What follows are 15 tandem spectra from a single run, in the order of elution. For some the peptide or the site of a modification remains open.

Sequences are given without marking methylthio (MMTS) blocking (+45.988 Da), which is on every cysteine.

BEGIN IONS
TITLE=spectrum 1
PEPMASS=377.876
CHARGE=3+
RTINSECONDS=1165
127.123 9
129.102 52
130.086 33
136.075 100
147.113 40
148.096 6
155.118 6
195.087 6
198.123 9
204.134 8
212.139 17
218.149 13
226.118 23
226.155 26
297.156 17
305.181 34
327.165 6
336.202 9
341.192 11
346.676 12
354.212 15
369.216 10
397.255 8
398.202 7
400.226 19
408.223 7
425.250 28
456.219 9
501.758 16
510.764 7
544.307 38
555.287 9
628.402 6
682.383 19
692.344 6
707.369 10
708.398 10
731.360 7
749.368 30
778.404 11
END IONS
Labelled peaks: y(1) (147.11), y(2) (218.15), y(3) (305.18), y(6) (544.31), y(7) (707.37), y(8) (778.40), b(2) (226.16), b(3) (354.21), b(4) (425.25), y(1)-H2O (129.10), y(1)-NH3 (130.09), b(3)-H2O (336.20), b(4)-NH3 (408.22), a(4) (397.26), int(PQ-CO) (198.12), int(PQ) (226.12), int(PQA) (297.16), int(GT(-h2o)VS) (327.17), imm(Y) (136.08)
Ranking:
#1 KPQAYGT(-h2o)VSAK, probability 85%
Chemical formula: C51H82N14O15 | Bonds covered: 7 of 10 | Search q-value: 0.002 | Stretches of unproven order: K1-P2, G6-V8

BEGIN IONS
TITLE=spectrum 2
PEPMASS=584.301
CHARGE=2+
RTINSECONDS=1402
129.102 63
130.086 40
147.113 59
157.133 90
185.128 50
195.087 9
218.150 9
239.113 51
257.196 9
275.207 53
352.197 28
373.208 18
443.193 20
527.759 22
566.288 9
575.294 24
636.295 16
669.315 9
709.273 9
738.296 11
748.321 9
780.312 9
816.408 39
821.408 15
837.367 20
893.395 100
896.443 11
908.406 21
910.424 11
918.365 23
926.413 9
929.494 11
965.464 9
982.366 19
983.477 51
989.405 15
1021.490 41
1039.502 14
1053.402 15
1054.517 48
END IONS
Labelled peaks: y(1) (147.11), y(2) (275.21), y(6) (669.32), y(8) (896.44), y(9) (983.48), y(10) (1054.52), y(10)++ (527.76), b(2) (185.13), b(6) (636.30), b(9) (893.40), b(10) (1021.49), y(1)-H2O (129.10), y(1)-NH3 (130.09), y(2)-H2O (257.20), y(3)-NH3 (373.21), y(9)-H2O (965.46), a(2) (157.13), precursor-H2O++ (575.29)
Ranking:
#1 IASNLDAADKK and a sodium ion in place of a proton (+21.982 Da), position not fixed by the fragments, probability 90%
From protein: Uncharacterized protein (AXG93_3506s1130, A0A176VKF2) | Organism: Marchantia polymorpha

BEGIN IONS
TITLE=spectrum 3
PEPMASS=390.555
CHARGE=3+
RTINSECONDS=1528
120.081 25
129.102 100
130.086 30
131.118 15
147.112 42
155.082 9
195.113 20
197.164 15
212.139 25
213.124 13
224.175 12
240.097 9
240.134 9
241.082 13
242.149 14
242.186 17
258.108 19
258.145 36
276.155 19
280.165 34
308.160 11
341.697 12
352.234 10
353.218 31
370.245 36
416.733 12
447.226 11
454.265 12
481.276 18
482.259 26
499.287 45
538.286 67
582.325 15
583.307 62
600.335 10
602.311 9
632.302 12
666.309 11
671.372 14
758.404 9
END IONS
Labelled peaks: y(1) (147.11), y(2) (276.16), y(5) (600.34), y(6) (671.37), b(2) (242.19), b(3) (370.25), b(4) (499.29), y(1)-H2O (129.10), y(1)-NH3 (130.09), y(2)-H2O (258.15), y(4)-H2O (454.27), y(5)-H2O (582.33), y(5)-NH3 (583.31), b(2)-H2O (224.18), b(3)-H2O (352.23), b(3)-NH3 (353.22), b(4)-H2O (481.28), b(4)-NH3 (482.26), int(QE-H2O) (240.10), int(LQ) (242.15), int(QE) (258.11)
Ranking:
#1 KLQEAQT(-h2o)LEK, probability 60%
#2 KLQEAQTLE(-h2o)K, probability 25%
The site of the modification is ambiguous.
From protein: Uncharacterized protein (AXG93_1881s1240, A0A176W5B2) | Organism: Marchantia polymorpha

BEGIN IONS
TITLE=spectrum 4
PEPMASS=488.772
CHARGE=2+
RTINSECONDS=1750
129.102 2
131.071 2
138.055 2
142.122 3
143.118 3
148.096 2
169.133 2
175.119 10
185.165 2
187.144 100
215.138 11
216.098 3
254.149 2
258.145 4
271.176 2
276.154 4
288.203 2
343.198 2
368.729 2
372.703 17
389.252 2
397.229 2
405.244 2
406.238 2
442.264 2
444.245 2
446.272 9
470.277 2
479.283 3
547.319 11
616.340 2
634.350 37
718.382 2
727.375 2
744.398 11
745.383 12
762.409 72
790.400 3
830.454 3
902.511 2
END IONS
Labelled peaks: y(1) (175.12), y(2) (288.20), y(3) (389.25), y(4) (446.27), y(5) (547.32), y(6) (634.35), y(7) (762.41), b(2) (215.14), b(3) (343.20), y(2)-NH3 (271.18), y(6)-H2O (616.34), y(7)-H2O (744.40), y(7)-NH3 (745.38), y(7)-H2O++ (372.70), a(2) (187.14), int(QS) (216.10)
Ranking:
#1 TIQSTGTIR, probability 99%
Chemical formula: C40H73N13O15 | Bonds covered: 7 of 8 | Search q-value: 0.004 | Cleavage: one end was not made by the enzyme | Stretches of unproven order: T1-I2

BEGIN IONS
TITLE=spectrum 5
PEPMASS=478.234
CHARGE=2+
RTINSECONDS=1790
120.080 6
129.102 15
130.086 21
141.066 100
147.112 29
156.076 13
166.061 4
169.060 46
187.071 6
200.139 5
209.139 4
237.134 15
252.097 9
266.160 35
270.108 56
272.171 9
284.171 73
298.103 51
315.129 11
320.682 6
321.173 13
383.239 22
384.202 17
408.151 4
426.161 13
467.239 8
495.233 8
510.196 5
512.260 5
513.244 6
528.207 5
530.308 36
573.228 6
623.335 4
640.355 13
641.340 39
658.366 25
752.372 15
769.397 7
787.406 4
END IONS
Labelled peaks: y(1) (147.11), y(2) (284.17), y(3) (383.24), y(4) (530.31), y(5) (658.37), y(6) (787.41), b(2) (169.06), b(3) (298.10), b(4) (426.16), b(5) (573.23), y(1)-H2O (129.10), y(1)-NH3 (130.09), y(2)-H2O (266.16), y(5)-NH3 (641.34), y(5)-NH3++ (321.17), y(6)-H2O (769.40), b(4)-H2O (408.15), a(2) (141.07), a(3) (270.11), int(VH-CO) (209.14), int(VH) (237.13), int(FVH) (384.20), int(QFVH) (512.26), imm(F) (120.08)
Ranking:
#1 D(-h2o)AEQFVHK, probability 75%
#2 DAE(-h2o)QFVHK, probability 10%
The site of the modification is ambiguous.

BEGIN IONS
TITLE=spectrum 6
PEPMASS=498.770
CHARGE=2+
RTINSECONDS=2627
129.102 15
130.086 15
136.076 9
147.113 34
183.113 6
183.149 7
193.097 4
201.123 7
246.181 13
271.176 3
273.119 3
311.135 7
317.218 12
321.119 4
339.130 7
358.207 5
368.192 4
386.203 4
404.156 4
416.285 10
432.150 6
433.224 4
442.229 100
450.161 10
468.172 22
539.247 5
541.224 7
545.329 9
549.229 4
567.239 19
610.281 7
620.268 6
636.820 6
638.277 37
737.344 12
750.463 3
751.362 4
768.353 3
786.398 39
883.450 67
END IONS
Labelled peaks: y(1) (147.11), y(2) (246.18), y(3) (317.22), y(4) (416.29), y(5) (545.33), y(8) (786.40), y(9) (883.45), y(9)++ (442.23), b(8) (751.36), y(1)-H2O (129.10), y(1)-NH3 (130.09), y(9)-H2O++ (433.22), a(2) (183.15), int(PDGS(-h2o)) (339.13), int(PDGS(-h2o)E) (468.17), int(PDGS(-h2o)EV) (567.24)
Ranking:
#1 LPDGS(-h2o)EVAVK, probability 55%
#2 LPD(-h2o)GSEVAVK, probability 30%
The site of the modification is ambiguous.

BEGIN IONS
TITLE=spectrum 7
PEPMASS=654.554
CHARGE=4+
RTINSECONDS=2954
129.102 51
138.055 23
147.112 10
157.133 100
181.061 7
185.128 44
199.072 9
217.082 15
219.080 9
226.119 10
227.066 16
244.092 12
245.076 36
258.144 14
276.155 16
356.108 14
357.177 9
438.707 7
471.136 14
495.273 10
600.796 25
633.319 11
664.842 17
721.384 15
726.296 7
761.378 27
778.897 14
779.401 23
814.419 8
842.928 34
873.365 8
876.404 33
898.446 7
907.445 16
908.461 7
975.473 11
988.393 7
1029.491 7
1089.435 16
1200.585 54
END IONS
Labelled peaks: y(1) (147.11), y(2) (276.16), y(6) (633.32), y(8) (761.38), y(9) (876.40), y(9)++ (438.71), y(10) (975.47), y(12) (1200.59), y(12)++ (600.80), y(13)++ (664.84), y(14)++ (721.38), y(15)++ (778.90), y(16)++ (814.42), y(17)++ (842.93), y(18)++ (907.45), y(20)++ (1029.49), b(2) (185.13), y(1)-H2O (129.10), y(2)-H2O (258.14), y(18)-H2O++ (898.45), a(2) (157.13), int(ED-CO) (217.08), int(PQ) (226.12), int(ED-H2O) (227.07), int(GAD) (244.09), int(ED) (245.08), int(GADL) (357.18), y(15)++ 13C (779.40)
Ranking:
#1 ALEDEDEEGADLKPQVN(deam)GAGGKDEK, probability 99%
Chemical formula: C107H171N29O47 | Bonds covered: 15 of 24 | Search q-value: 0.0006 | From protein: Pre-mRNA-splicing factor SYF1 (AXG93_2036s1020, A0A176VVV3) | Organism: Marchantia polymorpha | Stretches of unproven order: A1-L2, E3-E5, D6-E7, P14-Q15, G18-A19, G20-D23

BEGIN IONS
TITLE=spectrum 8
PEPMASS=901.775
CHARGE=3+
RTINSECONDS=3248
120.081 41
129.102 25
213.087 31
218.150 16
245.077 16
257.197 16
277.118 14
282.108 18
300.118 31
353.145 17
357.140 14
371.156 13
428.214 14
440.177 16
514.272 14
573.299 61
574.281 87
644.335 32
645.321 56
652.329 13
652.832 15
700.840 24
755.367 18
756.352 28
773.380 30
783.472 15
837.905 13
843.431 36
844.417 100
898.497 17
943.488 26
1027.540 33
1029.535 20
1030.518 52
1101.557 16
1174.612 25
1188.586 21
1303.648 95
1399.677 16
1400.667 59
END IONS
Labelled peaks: y(2) (218.15), y(6) (574.28), y(7) (645.32), y(8) (773.38), y(9) (844.42), y(10) (943.49), y(11) (1030.52), y(12) (1101.56), y(13) (1188.59), y(15) (1400.67), y(15)++ (700.84), b(2) (257.20), b(2)++ (129.10), b(8) (783.47), b(9) (898.50), b(10) (1027.54), b(10)++ (514.27), b(11) (1174.61), b(12) (1303.65), b(12)++ (652.33), y(8)-H2O (755.37), y(8)-NH3 (756.35), int(PD) (213.09), int(DE) (245.08), int(EF) (277.12), int(PDS-H2O) (282.11), int(PDS) (300.12), int(PSGN(deam)) (357.14), int(PDSA) (371.16), int(PTSAA) (428.21), imm(F) (120.08), b(12)++ 13C (652.83)
Ranking:
#1 KKPTSAAVDEFEPDSASVAQAPSGN(deam)AK, probability 95%
Chemical formula: C115H183N31O44 | Bonds covered: 15 of 26 | Stretches of unproven order: P3-V8, P13-D14, P22-N25, A26-K27

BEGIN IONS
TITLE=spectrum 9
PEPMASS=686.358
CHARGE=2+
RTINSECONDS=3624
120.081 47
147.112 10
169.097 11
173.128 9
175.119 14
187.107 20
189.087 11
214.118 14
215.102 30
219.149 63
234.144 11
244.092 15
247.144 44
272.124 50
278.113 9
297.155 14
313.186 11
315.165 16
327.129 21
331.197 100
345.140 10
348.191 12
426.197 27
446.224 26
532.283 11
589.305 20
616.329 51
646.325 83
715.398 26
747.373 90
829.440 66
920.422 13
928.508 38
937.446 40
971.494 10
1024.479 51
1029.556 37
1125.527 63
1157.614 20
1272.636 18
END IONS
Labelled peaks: y(1) (147.11), y(2) (234.14), y(3) (331.20), y(4) (446.22), y(6) (616.33), y(7) (715.40), y(8) (829.44), y(9) (928.51), y(10) (1029.56), y(12) (1157.61), y(13) (1272.64), b(2) (215.10), b(3) (272.12), y(3)-H2O (313.19), b(5)-H2O (426.20), a(2) (187.11), int(VN) (214.12), int(N(deam)GA) (244.09), int(TVN-H2O) (297.16), int(TVN) (315.17), int(N(deam)GAT) (345.14)
Ranking:
#1 VN(deam)GATVNVGIDPSK, probability 99%
Chemical formula: C58H98N16O22 | Bonds covered: 12 of 13 | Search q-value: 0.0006 | From protein: KOW domain-containing protein (AXG93_3256s1440, A0A176VK13) | Organism: Marchantia polymorpha | Stretches of unproven order: G9-I10

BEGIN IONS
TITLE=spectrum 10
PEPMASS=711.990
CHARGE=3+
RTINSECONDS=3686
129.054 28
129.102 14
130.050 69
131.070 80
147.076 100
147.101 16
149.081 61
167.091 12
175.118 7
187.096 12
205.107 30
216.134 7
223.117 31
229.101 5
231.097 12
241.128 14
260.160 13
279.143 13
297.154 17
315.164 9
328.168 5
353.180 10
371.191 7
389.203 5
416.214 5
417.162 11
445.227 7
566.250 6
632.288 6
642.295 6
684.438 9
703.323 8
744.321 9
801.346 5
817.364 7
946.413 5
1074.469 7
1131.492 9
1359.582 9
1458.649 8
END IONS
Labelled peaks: y(1) (147.08), y(2) (260.16), b(2) (216.13), b(4) (416.21), b(6) (632.29), b(7) (703.32), b(8) (817.36), b(9) (946.41), b(10) (1074.47), b(11) (1131.49), b(11)++ (566.25), b(13) (1359.58), b(14) (1458.65), y(1)-NH3 (130.05), int(PMV) (328.17), int(AESE) (417.16)
Ranking:
#1 SKAESEANEQGPMVTEADIQ, probability 99%
Chemical formula: C86H140N24O37S | Bonds covered: 12 of 19 | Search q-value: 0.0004 | Cleavage: one end was not made by the enzyme | Stretches of unproven order: S1-K2, A3-E4, S5-E6, P12-M13, T15-D18

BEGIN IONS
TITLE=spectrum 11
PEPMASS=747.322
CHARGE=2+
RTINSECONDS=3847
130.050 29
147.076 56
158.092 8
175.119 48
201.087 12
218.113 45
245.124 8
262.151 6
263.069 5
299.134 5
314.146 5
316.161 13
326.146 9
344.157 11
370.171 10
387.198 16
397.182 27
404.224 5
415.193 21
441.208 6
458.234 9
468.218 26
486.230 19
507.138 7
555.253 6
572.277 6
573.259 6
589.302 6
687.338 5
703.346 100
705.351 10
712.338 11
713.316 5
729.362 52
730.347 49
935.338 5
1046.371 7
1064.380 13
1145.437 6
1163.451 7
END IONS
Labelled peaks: y(1) (147.08), y(2) (218.11), b(9) (935.34), b(10) (1064.38), b(11) (1163.45), y(1)-NH3 (130.05), y(2)-NH3 (201.09), b(10)-H2O (1046.37), b(11)-H2O (1145.44), int(DM(ox)DE) (507.14)
Ranking:
#1 QAGDSVDM(ox)DEVIAQ, probability 90%
Chemical formula: C59H96N16O27S | Bonds covered: 5 of 13 | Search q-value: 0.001 | Cleavage: one end was not made by the enzyme | Stretches of unproven order: Q1-D9

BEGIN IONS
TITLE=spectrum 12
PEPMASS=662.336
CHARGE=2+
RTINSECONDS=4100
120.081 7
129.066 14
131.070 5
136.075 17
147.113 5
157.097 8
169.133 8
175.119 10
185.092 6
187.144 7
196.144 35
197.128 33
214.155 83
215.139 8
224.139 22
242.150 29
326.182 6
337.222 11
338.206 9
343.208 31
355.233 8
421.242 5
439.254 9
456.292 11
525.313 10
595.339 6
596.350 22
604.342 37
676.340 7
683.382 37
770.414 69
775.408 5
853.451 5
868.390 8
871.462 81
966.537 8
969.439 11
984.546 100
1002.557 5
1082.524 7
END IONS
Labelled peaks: y(1) (175.12), y(3) (343.21), y(4) (456.29), y(9) (969.44), y(10) (1082.52), b(2) (242.15), b(3) (355.23), y(3)-NH3 (326.18), y(6)-H3PO4 (596.35), y(9)-H3PO4 (871.46), y(10)-H3PO4 (984.55), b(2)-H2O (224.14), b(3)-H2O (337.22), b(3)-NH3 (338.21), b(4)-NH3 (439.25), a(2) (214.16), int(LT-CO) (187.14), int(LT-H2O) (197.13), int(LT) (215.14)
Ranking:
#1 QILTSSAS(ph)LPAR, probability 98%
Chemical formula: C53H95N16O21P | Bonds covered: 5 of 11 | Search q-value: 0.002 | From protein: Uncharacterized protein (AXG93_2381s1380, A0A176VQ56) | Organism: Marchantia polymorpha | Stretches of unproven order: Q1-I2, T4-S8, P10-A11

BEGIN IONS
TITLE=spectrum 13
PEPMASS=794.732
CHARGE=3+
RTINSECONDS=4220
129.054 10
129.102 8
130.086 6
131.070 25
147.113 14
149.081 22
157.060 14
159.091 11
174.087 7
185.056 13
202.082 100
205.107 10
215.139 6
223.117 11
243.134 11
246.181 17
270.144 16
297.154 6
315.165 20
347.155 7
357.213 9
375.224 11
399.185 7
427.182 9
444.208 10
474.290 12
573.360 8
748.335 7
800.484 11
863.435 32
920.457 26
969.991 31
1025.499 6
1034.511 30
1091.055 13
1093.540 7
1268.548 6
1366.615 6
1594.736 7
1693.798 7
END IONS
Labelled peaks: y(1) (147.11), y(2) (246.18), y(3) (375.22), y(4) (474.29), y(5) (573.36), y(8) (800.48), y(16)++ (863.44), y(17)++ (920.46), y(18)++ (969.99), y(19)++ (1034.51), y(20)++ (1091.06), b(2) (202.08), b(3) (315.17), b(4) (444.21), y(1)-H2O (129.10), y(1)-NH3 (130.09), y(3)-H2O (357.21), y(19)-H2O++ (1025.50), b(2)-NH3 (185.06), b(3)-H2O (297.15), b(4)-NH3 (427.18), a(2) (174.09), int(IE-CO) (215.14), int(IE) (243.13)
Ranking:
#1 SNIEVNPRPDEESDGGIVVEVK, probability 98%
Chemical formula: C100H164N28O39 | Bonds covered: 11 of 21 | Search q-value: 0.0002 | From protein: Uncharacterized protein (AXG93_673s1050, A0A176WI98) | Organism: Marchantia polymorpha | Cleavage: one end was not made by the enzyme | Stretches of unproven order: S1-N2, P7-D14, G15-I17

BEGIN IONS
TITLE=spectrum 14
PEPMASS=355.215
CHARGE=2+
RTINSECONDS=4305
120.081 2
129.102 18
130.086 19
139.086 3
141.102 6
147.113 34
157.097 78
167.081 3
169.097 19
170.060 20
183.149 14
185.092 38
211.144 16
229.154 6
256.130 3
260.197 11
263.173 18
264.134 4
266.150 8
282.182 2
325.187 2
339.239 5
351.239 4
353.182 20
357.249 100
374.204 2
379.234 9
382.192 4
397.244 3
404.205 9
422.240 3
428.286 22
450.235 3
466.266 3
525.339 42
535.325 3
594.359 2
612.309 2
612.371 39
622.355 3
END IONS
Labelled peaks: y(1) (147.11), y(2) (260.20), y(3) (357.25), y(4) (428.29), y(5) (525.34), y(5)++ (263.17), y(6) (612.37), b(2) (185.09), b(4) (353.18), b(5) (450.24), y(1)-H2O (129.10), y(1)-NH3 (130.09), y(3)-H2O (339.24), y(6)-H2O (594.36), b(2)-H2O (167.08), b(3)-H2O (264.13), a(2) (157.10), a(4) (325.19), a(5) (422.24), int(PA-CO) (141.10), int(PA) (169.10), int(PL-CO) (183.15), int(PL) (211.14), int(SPA) (256.13), int(PAP) (266.15), int(APL) (282.18), int(PAPL) (379.23)
Ranking:
#1 PSPAPLK, probability 99%
Chemical formula: C33H56N8O9 | Bonds covered: 6 of 6 | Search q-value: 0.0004 | Cleavage: one end was not made by the enzyme | Stretches of unproven order: none

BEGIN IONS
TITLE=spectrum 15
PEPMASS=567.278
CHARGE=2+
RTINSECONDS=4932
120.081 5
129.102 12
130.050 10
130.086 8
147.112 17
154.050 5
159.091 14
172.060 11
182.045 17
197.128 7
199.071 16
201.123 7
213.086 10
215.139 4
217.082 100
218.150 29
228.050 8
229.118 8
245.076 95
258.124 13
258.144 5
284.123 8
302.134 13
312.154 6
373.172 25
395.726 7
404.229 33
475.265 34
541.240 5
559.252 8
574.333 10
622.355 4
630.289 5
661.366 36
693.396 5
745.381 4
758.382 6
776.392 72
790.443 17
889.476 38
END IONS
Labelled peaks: y(1) (147.11), y(2) (218.15), y(3) (404.23), y(4) (475.27), y(5) (574.33), y(6) (661.37), y(7) (776.39), y(8) (889.48), b(2) (245.08), y(1)-H2O (129.10), y(1)-NH3 (130.09), y(2)-NH3 (201.12), y(7)-H2O (758.38), b(2)-NH3 (228.05), a(2) (217.08), int(ID) (229.12), int(AW) (258.12), int(SVA) (258.14), int(DSV-H2O) (284.12), int(DSV) (302.13), int(DSVA) (373.17), imm(W) (159.09)
Ranking:
#1 N(deam)EIDSVAWAK, probability 90%
Chemical formula: C50H76N12O18 | Bonds covered: 8 of 9 | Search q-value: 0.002 | Stretches of unproven order: N1-E2

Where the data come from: Derived from Marchantia polymorpha. Protein cleavage by trypsin. How were the spectra acquired? On Orbitrap Exploris 480, using HCD.